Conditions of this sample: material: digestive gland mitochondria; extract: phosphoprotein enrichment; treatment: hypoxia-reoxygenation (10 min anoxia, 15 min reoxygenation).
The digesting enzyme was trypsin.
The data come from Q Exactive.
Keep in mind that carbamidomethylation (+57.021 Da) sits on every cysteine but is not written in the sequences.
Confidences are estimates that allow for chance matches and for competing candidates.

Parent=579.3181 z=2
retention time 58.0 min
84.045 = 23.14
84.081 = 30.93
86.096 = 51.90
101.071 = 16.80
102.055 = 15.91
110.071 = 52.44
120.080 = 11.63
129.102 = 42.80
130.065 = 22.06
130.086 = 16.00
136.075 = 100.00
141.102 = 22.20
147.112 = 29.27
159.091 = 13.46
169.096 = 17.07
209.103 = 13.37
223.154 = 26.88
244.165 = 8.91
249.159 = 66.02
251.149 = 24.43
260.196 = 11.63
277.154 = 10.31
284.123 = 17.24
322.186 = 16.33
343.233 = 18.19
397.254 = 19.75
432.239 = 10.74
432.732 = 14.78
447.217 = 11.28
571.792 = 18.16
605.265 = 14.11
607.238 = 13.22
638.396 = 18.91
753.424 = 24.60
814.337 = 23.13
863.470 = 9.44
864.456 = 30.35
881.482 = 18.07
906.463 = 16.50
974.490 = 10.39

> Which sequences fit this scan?
#1 YLQDGALHLK	0.99

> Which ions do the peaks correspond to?
84.045 (imm(Q-NH3)), 84.081 (imm(K-NH3)), 86.096 (imm(L/I)), 101.071 (imm(Q)), 110.071 (imm(H)), 129.102 (y1-H2O), 130.086 (y1-NH3), 136.075 (imm(Y)), 147.112 (y1), 223.154 (internal LH-CO), 249.159 (a2), 251.149 (internal LH), 260.196 (y2), 277.154 (b2), 322.186 (internal ALH), 397.254 (y3), 432.239 (y8-H2O++), 432.732 (y8-NH3++), 638.396 (y6), 753.424 (y7), 863.470 (y8-H2O), 864.456 (y8-NH3), 881.482 (y8)

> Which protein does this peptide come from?
Small ribosomal subunit protein mS25 (MEDL_35000, A0A8S3SXW2), residues 13 to 22; number of other genes with the same peptide: 1.